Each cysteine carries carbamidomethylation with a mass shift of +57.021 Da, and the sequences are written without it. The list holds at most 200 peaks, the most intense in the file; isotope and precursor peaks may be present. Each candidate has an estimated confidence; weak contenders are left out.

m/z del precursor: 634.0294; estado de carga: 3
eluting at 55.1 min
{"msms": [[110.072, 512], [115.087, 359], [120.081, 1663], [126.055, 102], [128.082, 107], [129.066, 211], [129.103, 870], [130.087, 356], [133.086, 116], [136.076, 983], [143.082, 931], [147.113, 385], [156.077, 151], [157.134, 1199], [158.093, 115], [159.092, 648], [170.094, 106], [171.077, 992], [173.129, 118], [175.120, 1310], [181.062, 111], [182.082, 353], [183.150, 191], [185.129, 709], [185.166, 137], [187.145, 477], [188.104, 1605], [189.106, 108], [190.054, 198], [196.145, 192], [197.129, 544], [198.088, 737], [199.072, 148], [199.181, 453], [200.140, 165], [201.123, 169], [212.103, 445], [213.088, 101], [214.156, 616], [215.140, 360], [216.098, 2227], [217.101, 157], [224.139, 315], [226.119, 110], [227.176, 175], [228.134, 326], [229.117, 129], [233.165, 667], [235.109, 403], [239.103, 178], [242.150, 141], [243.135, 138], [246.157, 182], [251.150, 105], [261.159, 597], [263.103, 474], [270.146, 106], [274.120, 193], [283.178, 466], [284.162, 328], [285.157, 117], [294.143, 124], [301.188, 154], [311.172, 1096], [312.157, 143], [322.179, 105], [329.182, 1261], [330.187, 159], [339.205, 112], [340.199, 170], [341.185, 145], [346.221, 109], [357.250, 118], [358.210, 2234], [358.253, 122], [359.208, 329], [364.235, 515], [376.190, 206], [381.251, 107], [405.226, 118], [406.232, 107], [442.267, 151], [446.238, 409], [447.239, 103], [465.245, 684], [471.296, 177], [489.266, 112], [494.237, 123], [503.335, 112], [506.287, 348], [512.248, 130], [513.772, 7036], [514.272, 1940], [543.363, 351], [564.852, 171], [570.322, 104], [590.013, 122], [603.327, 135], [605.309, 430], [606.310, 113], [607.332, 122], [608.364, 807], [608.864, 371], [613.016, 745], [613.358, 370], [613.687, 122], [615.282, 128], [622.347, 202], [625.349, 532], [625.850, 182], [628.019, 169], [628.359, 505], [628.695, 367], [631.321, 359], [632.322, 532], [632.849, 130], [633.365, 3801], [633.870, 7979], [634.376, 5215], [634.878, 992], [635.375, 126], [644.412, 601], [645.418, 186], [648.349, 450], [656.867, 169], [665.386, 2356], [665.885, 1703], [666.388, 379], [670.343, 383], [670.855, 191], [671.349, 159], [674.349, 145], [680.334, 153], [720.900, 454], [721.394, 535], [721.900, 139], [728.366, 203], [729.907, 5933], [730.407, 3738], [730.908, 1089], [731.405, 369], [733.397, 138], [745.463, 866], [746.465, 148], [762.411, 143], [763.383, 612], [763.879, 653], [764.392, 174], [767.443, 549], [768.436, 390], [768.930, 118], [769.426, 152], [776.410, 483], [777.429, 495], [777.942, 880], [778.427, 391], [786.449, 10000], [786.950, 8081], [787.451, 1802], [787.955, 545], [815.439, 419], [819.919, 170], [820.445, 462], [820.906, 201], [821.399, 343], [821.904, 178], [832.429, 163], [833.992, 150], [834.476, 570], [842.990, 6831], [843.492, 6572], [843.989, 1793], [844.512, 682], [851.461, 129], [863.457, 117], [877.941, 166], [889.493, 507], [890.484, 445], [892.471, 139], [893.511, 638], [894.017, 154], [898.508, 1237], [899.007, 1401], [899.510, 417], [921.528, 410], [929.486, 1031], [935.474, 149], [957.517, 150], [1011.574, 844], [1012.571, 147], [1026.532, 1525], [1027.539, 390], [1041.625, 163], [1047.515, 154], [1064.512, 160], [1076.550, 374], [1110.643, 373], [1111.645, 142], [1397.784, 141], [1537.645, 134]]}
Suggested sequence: NTLLENSQRVTTALLAR
Confidence in the match: 99%
PTMs: none | Molecular formula: C80H142N26O27 | Calculated mass: 1899.0538 Da | Precursor error: +6.6 ppm | Source protein: Spermatogenesis-associated protein 20 (SPATA20, Q8TB22) | Position in protein: 210-226 | Taxon: Homo sapiens | Neutral mass: 1899.066 Da
Annotation: 175.120 = y1, 246.157 = y2, 543.363 = y5, 644.412 = y6, 745.463 = y7, 564.852 = y10(2+), 608.364 = y11(2+), 665.386 = y12(2+), 729.907 = y13(2+), 786.449 = y14(2+), 842.990 = y15(2+), 893.511 = y16(2+), 216.098 = b2, 329.182 = b3, 442.267 = b4, 158.093 = y1-17, 656.867 = y12-17(2+), 720.900 = y13-18(2+), 721.394 = y13-17(2+), 777.942 = y14-17(2+), 833.992 = y15-18(2+), 834.476 = y15-17(2+), 198.088 = b2-18, 199.072 = b2-17, 311.172 = b3-18, 312.157 = b3-17, 762.411 = b14-18(2+), 188.104 = a2, 301.188 = a3, 628.019 = prec-18(3+), 157.134 = int AL-28, 173.129 = int VT-28, 185.129 = int AL, 187.145 = int TL-28, 197.129 = int TL-18, 199.181 = int LL-28, 201.123 = int VT, 215.140 = int TL, 227.176 = int LL, 243.135 = int LE, 189.106 = a2 iso1, 217.101 = b2 iso1, 330.187 = b3 iso1, 608.864 = y11(2+) iso1, 645.418 = y6 iso1, 665.885 = y12(2+) iso1, 666.388 = y12(2+) iso2, 721.900 = y13-17(2+) iso1, 730.407 = y13(2+) iso1, 730.908 = y13(2+) iso2, 731.405 = y13(2+) iso3, 746.465 = y7 iso1, 786.950 = y14(2+) iso1, 787.451 = y14(2+) iso2, 787.955 = y14(2+) iso3, 843.492 = y15(2+) iso1, 843.989 = y15(2+) iso2, 894.017 = y16(2+) iso1

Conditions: Sample source (organism): Homo sapiens. The digest was prepared with trypsin. Fragmentation: HCD.